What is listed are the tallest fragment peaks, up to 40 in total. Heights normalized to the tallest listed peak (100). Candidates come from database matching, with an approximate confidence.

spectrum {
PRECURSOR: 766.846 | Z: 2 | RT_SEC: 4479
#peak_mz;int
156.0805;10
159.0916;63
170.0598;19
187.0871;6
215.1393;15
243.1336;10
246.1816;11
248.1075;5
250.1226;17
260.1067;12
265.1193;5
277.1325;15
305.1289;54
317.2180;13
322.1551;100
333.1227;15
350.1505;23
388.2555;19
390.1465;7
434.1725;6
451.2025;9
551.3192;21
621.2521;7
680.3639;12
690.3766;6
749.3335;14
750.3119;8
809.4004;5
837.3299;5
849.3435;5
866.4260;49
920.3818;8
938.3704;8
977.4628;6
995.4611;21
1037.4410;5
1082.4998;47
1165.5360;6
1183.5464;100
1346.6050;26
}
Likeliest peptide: WYTSEGEEYAAVK
Confidence: very high
Modified residues: none
Elemental formula: C70H97N15O24
Calculated mass: 1531.6831 Da
Share of listed intensity explained: 67%
Bonds covered: 11 of 12
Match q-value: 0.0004
Source protein: Oligopeptide-binding protein AliA (aliA, P35592)
Residues: 104-116
Taxon: Streptococcus pneumoniae
Residues the ladder does not order: V12-K13
Marked peaks:
159.0916	W immonium
246.1816	y2
265.1193	internal-YT
317.2180	y3
322.1551	a2
350.1505	b2
388.2555	y4
451.2025	b3
551.3192	y5
680.3639	y6
809.4004	y7
866.4260	y8
977.4628	y9-H2O
995.4611	y9
1082.4998	y10
1165.5360	y11-H2O
1183.5464	y11
1346.6050	y12

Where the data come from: Biological source: Streptococcus pneumoniae D39. Conditions of this sample: strain: D39; material: cell lysate; medium: C+Y medium; time: exponential phase (OD600 0.2); extract: GFP-Trap pull-down. Proteolysis: trypsin. Tandem mass spectra were obtained on Orbitrap Exploris 480.